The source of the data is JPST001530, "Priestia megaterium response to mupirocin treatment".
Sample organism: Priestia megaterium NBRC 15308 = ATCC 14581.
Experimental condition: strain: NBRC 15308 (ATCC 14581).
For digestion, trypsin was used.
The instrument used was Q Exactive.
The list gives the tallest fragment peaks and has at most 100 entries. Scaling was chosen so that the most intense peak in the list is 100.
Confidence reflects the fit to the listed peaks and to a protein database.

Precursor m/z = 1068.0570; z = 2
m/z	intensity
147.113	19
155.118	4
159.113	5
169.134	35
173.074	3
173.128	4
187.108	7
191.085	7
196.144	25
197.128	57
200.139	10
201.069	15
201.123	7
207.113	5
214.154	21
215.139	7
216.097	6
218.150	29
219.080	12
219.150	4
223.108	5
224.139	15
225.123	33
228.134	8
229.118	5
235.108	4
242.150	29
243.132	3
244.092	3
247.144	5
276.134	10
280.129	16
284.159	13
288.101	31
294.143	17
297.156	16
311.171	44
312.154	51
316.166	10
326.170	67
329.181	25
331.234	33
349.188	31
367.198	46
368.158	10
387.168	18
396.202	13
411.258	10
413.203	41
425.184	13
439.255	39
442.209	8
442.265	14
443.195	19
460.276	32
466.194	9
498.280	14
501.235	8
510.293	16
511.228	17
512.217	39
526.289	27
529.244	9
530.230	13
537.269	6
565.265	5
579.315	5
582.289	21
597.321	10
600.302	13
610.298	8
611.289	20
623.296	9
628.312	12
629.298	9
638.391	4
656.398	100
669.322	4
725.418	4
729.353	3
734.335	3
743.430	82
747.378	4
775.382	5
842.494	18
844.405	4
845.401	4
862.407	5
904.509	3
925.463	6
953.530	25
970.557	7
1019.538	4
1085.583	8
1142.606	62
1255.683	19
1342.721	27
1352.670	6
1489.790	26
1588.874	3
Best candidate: QLSMSVFSLGDQVSPVEIAK [0.99]
Theoretical neutral mass: 2134.0980 Da
Explained intensity: 69%
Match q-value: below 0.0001
Protein match: Signal recognition particle protein (ffh, A0A0B6AJG7)
Precursor neutral mass: 2134.099 Da
Stretches of unproven order: Q1-L2, M4-V6, P15-V16
Annotated peaks: 147.113 -> y1 | 159.113 -> internal SV-CO | 169.134 -> internal PV-CO | 187.108 -> internal SV | 191.085 -> internal SM-CO | 197.128 -> internal PV | 200.139 -> y2-H2O | 201.069 -> internal SM-H2O | 201.123 -> y2-NH3 | 207.113 -> internal FS-CO | 214.154 -> a2 | 215.139 -> internal EI-CO | 216.097 -> internal DQ-CO | 218.150 -> y2 | 219.080 -> internal SM | 219.150 -> internal VF-CO | 224.139 -> b2-H2O | 225.123 -> b2-NH3 | 228.134 -> internal QV | 229.118 -> internal VE | 235.108 -> internal FS | 242.150 -> b2 | 243.132 -> internal EI | 244.092 -> internal DQ | 247.144 -> internal VF | 284.159 -> internal VSP | 311.171 -> b3-H2O | 312.154 -> b3-NH3 | 326.170 -> internal PVE | 329.181 -> b3 | 331.234 -> y3 | 413.203 -> internal SPVE | 439.255 -> internal PVEI | 442.209 -> b4-H2O | 442.265 -> y4-H2O | 443.195 -> b4-NH3 | 460.276 -> y4 | 510.293 -> internal PVEIA | 529.244 -> b5-H2O | 530.230 -> b5-NH3 | 628.312 -> b6-H2O | 629.298 -> b6-NH3 | 638.391 -> y6-H2O | 656.398 -> y6 | 725.418 -> y7-H2O | 743.430 -> y7 | 775.382 -> b7-H2O | 842.494 -> y8 | 862.407 -> b8-H2O | 953.530 -> y9-NH3 | 970.557 -> y9 | 1085.583 -> y10 | 1142.606 -> y11 | 1255.683 -> y12 | 1342.721 -> y13 | 1489.790 -> y14